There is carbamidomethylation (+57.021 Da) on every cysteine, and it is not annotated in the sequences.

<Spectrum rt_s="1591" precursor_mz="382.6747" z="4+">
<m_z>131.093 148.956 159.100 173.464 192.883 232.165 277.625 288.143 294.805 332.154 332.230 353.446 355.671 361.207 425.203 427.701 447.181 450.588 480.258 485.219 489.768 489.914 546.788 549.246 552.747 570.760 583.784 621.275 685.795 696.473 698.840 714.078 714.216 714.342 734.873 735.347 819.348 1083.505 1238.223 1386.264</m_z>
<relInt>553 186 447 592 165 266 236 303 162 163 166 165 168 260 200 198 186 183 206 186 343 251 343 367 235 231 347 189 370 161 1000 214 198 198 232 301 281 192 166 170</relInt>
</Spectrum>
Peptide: DAQDLDSGREHER
Reliability: 99%
Mods: none
Formula: C59H94N22O26
Mass error: -0.8 ppm
Species: Mus musculus
Peak annotations: 159.10 (z1), 277.63 (z4²⁺), 288.14 (z2), 332.15 (c3), 355.67 (z5²⁺), 425.20 (z3), 427.70 (z7²⁺), 447.18 (c4), 485.22 (z8²⁺), 552.75 (c10²⁺), 621.28 (c11²⁺), 685.80 (c12²⁺), 819.35 (c8)

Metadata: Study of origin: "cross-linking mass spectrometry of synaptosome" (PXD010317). Origin (species): Mus musculus. Experimental condition: run type: fraction series; strain: C57BL/6; material: hippocampus; extract: synaptosome fraction; treatment: DSSO cross-linking; fraction: SCX fraction 17. Proteins were cut into peptides with trypsin. MS2 spectra: ETD, acquired on LTQ Orbitrap Elite.